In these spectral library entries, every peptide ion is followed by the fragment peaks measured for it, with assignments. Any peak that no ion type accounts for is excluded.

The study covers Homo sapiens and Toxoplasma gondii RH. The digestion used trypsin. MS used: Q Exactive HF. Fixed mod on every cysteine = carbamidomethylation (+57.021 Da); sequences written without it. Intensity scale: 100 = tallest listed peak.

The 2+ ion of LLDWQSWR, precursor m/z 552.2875
- (175.119,7.2) (y(1))
- (199.181,6.4) (a(2))
- (342.205,2.2) (b(3))
- (448.231,5.5) (y(3))
- (559.260,3.9) (y(4)-NH3)
- (576.294,8.7) (y(4))
- (762.369,40.9) (y(5))
- (877.395,100.0) (y(6))
- (990.481,14.8) (y(7))
Posterior probability: 0.99